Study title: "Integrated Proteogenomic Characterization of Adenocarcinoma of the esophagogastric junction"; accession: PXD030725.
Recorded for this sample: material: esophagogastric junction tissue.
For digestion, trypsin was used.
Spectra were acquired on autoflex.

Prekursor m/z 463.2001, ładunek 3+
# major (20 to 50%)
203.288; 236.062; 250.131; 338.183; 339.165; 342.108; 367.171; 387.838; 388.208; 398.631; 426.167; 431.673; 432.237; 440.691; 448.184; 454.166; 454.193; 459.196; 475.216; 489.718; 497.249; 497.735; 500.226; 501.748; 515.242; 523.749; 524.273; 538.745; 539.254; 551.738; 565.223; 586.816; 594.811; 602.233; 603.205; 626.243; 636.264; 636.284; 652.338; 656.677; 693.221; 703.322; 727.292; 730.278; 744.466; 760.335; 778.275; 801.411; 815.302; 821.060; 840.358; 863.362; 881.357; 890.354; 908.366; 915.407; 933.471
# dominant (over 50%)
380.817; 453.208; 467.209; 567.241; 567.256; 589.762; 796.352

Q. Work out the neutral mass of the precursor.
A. First m/z − 1.00728, then × 3: 1386.578 Da.

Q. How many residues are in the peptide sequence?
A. It has 11 residues.

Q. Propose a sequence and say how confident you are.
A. TQHLSNDHIC(cam)Y
Confidence: 95%

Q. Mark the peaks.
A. y2 (342.11), b3 (367.17), b8^2 (467.21), b9-17^2 (515.24), b9^2 (523.75), b7 (796.35), b8-18 (915.41)

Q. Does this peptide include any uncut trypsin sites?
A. The peptide contains none.

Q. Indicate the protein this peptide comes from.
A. Mitogen-activated protein kinase 1 (MAPK1, P28482), residues 118 to 128.

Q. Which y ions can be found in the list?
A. y2.

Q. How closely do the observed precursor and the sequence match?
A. Expected m/z 463.2068; deviation -14.5 ppm.